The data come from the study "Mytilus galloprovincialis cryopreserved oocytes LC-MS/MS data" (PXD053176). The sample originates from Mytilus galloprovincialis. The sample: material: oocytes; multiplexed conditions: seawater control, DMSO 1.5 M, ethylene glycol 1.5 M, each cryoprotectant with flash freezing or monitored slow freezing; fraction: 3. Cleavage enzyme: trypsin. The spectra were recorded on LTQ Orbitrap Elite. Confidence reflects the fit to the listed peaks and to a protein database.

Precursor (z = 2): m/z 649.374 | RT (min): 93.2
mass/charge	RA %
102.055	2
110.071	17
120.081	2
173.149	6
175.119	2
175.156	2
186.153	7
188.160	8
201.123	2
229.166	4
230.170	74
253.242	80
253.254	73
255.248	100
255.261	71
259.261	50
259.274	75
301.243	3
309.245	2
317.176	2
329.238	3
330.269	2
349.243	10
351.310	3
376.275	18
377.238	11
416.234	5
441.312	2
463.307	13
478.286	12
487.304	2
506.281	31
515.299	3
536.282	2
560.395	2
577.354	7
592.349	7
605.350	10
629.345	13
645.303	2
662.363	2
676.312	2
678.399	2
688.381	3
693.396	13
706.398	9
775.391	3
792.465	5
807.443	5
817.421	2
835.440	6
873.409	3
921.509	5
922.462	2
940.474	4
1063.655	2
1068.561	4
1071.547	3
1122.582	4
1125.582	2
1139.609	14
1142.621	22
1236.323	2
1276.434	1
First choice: (+229.16)-FEVTESK(+229.16), secure, 99%
Chemical formula: C53[13C]8H98N10[15N]2O18 | Calculated mass: 1296.7331 Da | Explained intensity: 29% | Backbone bonds with an ion: 6 of 6 | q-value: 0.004 | Protein: Iron-binding zinc finger CDGSH type domain-containing protein (MGAL_10B089103, A0A8B6GLU3) | Location: 108-114 | Species: Mytilus galloprovincialis | Observed mass: 1296.733 Da | Order taken from the database: none
Assignments:
102.055 imm. E
120.081 imm. F
230.170 tag ion
349.243 a1+
376.275 y1+
377.238 b1+
463.307 y2+
478.286 a2+
506.281 b2+
577.354 a3+
592.349 y3+
605.350 b3+
678.399 a4+
688.381 b4-H2O+
693.396 y4+
706.398 b4+
792.465 y5+
807.443 a5+
817.421 b5-H2O+
835.440 b5+
921.509 y6+